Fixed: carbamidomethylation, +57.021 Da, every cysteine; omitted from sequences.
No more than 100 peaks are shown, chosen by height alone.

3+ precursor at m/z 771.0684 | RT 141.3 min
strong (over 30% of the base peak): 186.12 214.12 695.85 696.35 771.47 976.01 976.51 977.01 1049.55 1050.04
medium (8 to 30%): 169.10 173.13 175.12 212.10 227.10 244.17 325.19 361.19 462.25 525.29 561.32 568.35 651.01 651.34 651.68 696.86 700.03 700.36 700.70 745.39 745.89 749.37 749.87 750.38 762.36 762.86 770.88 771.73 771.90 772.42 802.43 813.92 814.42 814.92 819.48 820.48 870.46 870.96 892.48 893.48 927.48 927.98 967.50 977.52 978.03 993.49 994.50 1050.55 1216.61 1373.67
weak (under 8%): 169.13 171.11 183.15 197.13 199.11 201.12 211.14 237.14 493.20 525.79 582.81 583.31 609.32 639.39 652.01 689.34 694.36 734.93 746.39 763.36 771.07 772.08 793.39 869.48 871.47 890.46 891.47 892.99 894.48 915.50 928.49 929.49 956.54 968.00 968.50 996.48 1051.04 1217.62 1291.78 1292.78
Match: NVFPNLHVPEDRPGWHGAIR
Assignment confidence: 0.99
Mods: none | Monoisotopic mass: 2310.1770 Da | Mass error: +2.7 ppm | Explained intensity: 69% | Bonds covered: 10 of 19 | Protein match: Polypeptide N-acetylgalactosaminyltransferase 4 (GALNT4, Q8N4A0) | Taxon: Homo sapiens
Fragment ions: 175.12 = y1, 525.29 = y9++, 582.81 = y10++, 695.85 = y12++, 745.39 = y13++, 813.92 = y14++, 870.46 = y15++, 927.48 = y16++, 976.01 = y17++, 651.01 = y17+++, 1049.55 = y18++, 700.03 = y18+++, 214.12 = b2, 361.19 = b3, 1373.67 = y12-NH3, 967.50 = y17-NH3++, 186.12 = a2, 771.07 = precursor+++, 169.13 = internal VP-CO, 197.13 = internal VP, 199.11 = internal PE-CO, 212.10 = internal PN, 227.10 = internal PE, 237.14 = internal HV, 325.19 = internal PNL, 462.25 = internal PNLH, 561.32 = internal PNLHV, 525.79 = y9++ isotope, 583.31 = y10++ isotope, 651.34 = y17+++ isotope, 651.68 = y17+++ 2nd isotope, 652.01 = y17+++ 3rd isotope, 696.35 = y12++ isotope, 696.86 = y12++ 2nd isotope, 700.36 = y18+++ isotope, 700.70 = y18+++ 2nd isotope, 745.89 = y13++ isotope, 746.39 = y13++ 2nd isotope, 814.42 = y14++ isotope, 814.92 = y14++ 2nd isotope, 870.96 = y15++ isotope, 871.47 = y15++ 2nd isotope, 927.98 = y16++ isotope, 928.49 = y16++ 2nd isotope, 968.00 = y17-NH3++ isotope, 968.50 = y17-NH3++ 2nd isotope, 976.51 = y17++ isotope, 977.01 = y17++ 2nd isotope, 977.52 = y17++ 3rd isotope, 1050.04 = y18++ isotope, 1050.55 = y18++ 2nd isotope

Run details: The analysed material came from Homo sapiens. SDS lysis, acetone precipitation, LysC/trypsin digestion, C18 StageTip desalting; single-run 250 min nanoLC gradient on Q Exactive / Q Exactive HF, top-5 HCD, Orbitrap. Digest: trypsin. The spectra were recorded with HCD fragmentation.